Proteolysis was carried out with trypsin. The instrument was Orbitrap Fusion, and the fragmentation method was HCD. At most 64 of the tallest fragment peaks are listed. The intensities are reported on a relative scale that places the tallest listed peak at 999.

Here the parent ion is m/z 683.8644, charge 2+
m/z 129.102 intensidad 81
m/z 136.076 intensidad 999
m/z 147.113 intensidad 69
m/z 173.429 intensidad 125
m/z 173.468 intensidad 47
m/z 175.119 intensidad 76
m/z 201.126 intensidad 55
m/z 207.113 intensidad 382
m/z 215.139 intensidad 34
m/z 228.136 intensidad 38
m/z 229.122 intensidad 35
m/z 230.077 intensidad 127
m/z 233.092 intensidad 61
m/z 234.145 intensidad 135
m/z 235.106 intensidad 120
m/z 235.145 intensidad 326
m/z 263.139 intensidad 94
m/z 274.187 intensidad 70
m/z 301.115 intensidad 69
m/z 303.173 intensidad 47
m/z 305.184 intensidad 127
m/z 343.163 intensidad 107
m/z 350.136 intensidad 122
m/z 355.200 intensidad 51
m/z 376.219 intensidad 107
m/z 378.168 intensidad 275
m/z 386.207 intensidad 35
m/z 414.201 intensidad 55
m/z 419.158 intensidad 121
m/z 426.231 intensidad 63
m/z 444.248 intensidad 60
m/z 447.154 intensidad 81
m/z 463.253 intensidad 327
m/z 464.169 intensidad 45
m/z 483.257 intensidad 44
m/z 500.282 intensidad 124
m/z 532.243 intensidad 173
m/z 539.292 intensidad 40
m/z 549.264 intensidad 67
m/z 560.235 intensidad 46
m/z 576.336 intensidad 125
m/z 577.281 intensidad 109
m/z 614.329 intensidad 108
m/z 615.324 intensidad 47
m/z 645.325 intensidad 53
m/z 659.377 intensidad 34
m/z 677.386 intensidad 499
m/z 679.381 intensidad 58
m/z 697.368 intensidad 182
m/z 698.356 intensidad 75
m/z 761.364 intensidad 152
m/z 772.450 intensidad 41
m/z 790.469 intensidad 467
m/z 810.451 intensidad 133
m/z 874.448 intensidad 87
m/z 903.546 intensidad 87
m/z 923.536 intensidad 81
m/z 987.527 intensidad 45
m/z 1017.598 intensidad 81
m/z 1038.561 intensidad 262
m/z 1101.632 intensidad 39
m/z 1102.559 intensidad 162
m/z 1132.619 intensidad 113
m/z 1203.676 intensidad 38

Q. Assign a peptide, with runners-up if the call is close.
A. YADNLITISAASK
Posterior probability: 0.99

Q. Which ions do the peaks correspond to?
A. 147.113 (y(1)) | 234.145 (y(2)) | 305.184 (y(3)) | 376.219 (y(4)) | 463.253 (y(5)) | 576.336 (y(6)) | 677.386 (y(7)) | 790.469 (y(8)) | 903.546 (y(9)) | 1017.598 (y(10)) | 1132.619 (y(11)) | 1203.676 (y(12)) | 235.106 (b(2)) | 350.136 (b(3)) | 464.169 (b(4)) | 129.102 (y(1)-H2O) | 659.377 (y(7)-H2O) | 772.450 (y(8)-H2O) | 447.154 (b(4)-NH3) | 560.235 (b(5)-NH3) | 207.113 (a(2)) | 201.126 (internal IS) | 215.139 (internal IT) | 228.136 (internal NL) | 230.077 (internal DN) | 301.115 (internal ADN) | 343.163 (internal DNL) | 414.201 (internal ADNL) | 136.076 (imm Y)